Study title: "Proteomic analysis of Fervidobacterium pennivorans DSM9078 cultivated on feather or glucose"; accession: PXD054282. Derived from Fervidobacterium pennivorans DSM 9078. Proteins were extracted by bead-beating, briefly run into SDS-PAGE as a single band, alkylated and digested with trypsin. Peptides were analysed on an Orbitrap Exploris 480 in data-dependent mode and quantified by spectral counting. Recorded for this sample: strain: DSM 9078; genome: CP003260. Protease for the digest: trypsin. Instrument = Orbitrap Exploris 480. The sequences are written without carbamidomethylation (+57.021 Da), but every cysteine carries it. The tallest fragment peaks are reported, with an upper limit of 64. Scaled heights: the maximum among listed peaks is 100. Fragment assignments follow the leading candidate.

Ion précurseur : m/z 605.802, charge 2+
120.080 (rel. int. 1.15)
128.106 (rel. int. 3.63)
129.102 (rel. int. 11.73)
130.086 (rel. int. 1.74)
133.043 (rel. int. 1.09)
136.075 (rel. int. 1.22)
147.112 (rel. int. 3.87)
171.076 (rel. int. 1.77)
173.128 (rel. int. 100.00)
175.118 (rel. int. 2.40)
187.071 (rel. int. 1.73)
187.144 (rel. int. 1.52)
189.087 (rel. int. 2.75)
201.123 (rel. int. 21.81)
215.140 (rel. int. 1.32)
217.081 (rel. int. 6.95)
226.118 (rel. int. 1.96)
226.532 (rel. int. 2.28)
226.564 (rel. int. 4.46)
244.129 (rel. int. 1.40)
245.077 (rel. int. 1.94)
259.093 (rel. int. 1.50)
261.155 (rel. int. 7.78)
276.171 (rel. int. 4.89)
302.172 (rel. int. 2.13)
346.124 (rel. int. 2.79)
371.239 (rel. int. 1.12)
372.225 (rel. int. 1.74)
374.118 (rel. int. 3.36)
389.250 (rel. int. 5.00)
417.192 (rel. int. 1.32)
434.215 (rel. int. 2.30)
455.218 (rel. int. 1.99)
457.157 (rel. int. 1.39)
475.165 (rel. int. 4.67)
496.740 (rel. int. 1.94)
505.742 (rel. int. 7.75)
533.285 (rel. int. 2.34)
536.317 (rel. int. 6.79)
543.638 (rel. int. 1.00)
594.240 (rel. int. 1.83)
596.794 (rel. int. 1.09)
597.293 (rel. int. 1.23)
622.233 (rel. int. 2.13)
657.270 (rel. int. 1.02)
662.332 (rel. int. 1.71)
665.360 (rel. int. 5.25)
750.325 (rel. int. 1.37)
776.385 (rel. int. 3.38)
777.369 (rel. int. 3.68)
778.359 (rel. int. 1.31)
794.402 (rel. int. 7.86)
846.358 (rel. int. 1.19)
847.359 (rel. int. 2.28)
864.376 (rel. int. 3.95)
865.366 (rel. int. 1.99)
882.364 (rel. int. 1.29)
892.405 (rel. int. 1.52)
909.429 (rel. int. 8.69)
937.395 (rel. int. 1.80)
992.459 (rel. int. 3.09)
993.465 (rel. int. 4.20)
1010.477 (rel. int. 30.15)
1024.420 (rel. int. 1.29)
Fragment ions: 147.112 = y1, 261.155 = y2, 389.250 = y3, 536.317 = y4, 665.360 = y5, 794.402 = y6, 909.429 = y7, 455.218 = y7(2+), 1010.477 = y8, 505.742 = y8(2+), 201.123 = b2, 302.172 = b3, 129.102 = y1-H2O, 130.086 = y1-NH3, 244.129 = y2-NH3, 371.239 = y3-H2O, 372.225 = y3-NH3, 776.385 = y6-H2O, 777.369 = y6-NH3, 892.405 = y7-NH3, 992.459 = y8-H2O, 496.740 = y8-H2O(2+), 657.270 = b6-H2O, 173.128 = a2, 596.794 = precursor-H2O(2+), 187.144 = internal IT-CO, 189.087 = internal TD-CO, 215.140 = internal IT, 217.081 = internal TD, 245.077 = internal DE, 259.093 = internal EE, 276.171 = internal FK, 346.124 = internal TDE, 374.118 = internal DEE, 475.165 = internal TDEE, 120.080 = immonium F, 597.293 = precursor-H2O(2+)+i
Ranking:
- SITDEEFKNK, probability 99%
Calculated mass: 1209.5877 Da; Matched intensity: 83%; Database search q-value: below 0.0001; Measured neutral mass: 1209.589 Da